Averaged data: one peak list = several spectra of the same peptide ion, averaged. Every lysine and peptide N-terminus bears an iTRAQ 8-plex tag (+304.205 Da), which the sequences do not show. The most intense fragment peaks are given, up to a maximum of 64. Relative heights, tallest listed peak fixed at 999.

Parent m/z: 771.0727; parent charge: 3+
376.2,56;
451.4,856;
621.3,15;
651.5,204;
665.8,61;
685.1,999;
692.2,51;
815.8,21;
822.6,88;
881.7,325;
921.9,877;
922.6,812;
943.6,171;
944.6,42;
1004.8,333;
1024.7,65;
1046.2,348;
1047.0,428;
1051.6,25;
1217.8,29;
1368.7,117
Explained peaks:
* 451.4 = y1 +K
* 651.5 = y3 +TV
* 943.6 = y5 +YE
* 376.2 = b1 +A
* 1368.7 = b10
* 685.1 = b10(2+)
* 881.7 = b13(2+) +YET
* 921.9 = b14-H2O(2+)
* 944.6 = y5 iso1
First choice: AGIFGNMQNMYETVK, 90%
PTMs: only the fixed ones; Theoretical neutral mass: 2310.1962 Da; Matched intensity: 62%; Cleavages seen: 5 of 14; Source protein: Nucleoid-associated protein At2g24020, chloroplastic (STIC2, O82230); Position in protein: 69-83; Organism: Arabidopsis thaliana; Stretches of unproven order: G2-M10, Y11-E12

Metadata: The sample was prepared from Arabidopsis thaliana. For these spectra the fragmentation method was CID. Fragment tolerance: 0.5 m/z.